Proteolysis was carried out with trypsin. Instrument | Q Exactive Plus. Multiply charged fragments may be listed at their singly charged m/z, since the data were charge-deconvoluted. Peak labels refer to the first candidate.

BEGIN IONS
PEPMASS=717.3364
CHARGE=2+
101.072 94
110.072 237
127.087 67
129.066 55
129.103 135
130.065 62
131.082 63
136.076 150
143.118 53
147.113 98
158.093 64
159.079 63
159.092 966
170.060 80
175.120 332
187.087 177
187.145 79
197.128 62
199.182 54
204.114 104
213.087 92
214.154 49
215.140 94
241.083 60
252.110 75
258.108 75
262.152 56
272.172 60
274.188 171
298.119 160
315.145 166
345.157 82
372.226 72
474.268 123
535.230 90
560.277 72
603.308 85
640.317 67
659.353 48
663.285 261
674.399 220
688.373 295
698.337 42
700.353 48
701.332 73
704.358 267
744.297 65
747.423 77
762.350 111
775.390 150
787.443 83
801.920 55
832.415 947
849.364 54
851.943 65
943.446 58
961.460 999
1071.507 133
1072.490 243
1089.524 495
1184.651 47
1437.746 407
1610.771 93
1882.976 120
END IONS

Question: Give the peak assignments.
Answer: 175.120 [y1] | 274.188 [y2] | 474.268 [y4] | 603.308 [y5] | 704.358 [y6] | 775.390 [y7] | 832.415 [y8] | 961.460 [y9] | 1089.524 [y10] | 159.079 [b2] | 345.157 [b3] | 158.093 [y1-NH3] | 943.446 [y9-H2O] | 1071.507 [y10-H2O] | 1072.490 [y10-NH3] | 131.082 [a2] | 129.066 [int. GA] | 258.108 [int. QE] | 315.145 [int. WQ] | 101.072 [imm Q] | 159.092 [imm W]

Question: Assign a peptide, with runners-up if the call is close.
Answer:
1. SAWQEGATEAEVR (very strong)